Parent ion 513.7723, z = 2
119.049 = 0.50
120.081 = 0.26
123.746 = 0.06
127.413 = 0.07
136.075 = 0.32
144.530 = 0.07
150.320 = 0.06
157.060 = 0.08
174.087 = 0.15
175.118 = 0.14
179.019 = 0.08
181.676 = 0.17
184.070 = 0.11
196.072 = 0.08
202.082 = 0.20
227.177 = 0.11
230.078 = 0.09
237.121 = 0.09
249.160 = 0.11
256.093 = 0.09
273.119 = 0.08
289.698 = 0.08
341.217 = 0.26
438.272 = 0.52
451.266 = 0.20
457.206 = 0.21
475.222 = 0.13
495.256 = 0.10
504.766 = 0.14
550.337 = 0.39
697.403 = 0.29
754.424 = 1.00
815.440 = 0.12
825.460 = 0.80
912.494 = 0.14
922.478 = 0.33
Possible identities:
* NSAGFVYLR (confident, 99%)
Mods: none; Chemical formula: C47H71N13O13; Calculated mass: 1025.5294 Da; Mass error: +0.6 ppm; Share of listed intensity explained: 57%; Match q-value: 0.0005; Residues the ladder does not order: Y7-L8
Ions assigned:
119.049 = 0.50 "unassigned"
120.081 = 0.26 "imm. F"
123.746 = 0.06 "unassigned"
127.413 = 0.07 "unassigned"
136.075 = 0.32 "imm. Y"
144.530 = 0.07 "unassigned"
150.320 = 0.06 "unassigned"
157.060 = 0.08 "unassigned"
174.087 = 0.15 "a2+"
175.118 = 0.14 "y1+"
179.019 = 0.08 "unassigned"
181.676 = 0.17 "unassigned"
184.070 = 0.11 "b2-H2O+"
196.072 = 0.08 "unassigned"
202.082 = 0.20 "b2+"
227.177 = 0.11 "unassigned"
230.078 = 0.09 "unassigned"
237.121 = 0.09 "unassigned"
249.160 = 0.11 "unassigned"
256.093 = 0.09 "b3-NH3+"
273.119 = 0.08 "b3+"
289.698 = 0.08 "unassigned"
341.217 = 0.26 "unassigned"
438.272 = 0.52 "unassigned"
451.266 = 0.20 "y3+"
457.206 = 0.21 "unassigned"
475.222 = 0.13 "unassigned"
495.256 = 0.10 "unassigned"
504.766 = 0.14 "precursor-H2O++"
550.337 = 0.39 "y4+"
697.403 = 0.29 "y5+"
754.424 = 1.00 "y6+"
815.440 = 0.12 "unassigned"
825.460 = 0.80 "y7+"
912.494 = 0.14 "y8+"
922.478 = 0.33 "unassigned"

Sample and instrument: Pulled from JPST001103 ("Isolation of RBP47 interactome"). The sample was sourced from Arabidopsis thaliana. Experimental condition: material: leaf; extract: anti-GFP immunoprecipitate, on-bead tryptic digest. Digestion of the proteins employed trypsin. Acquired on LTQ Orbitrap.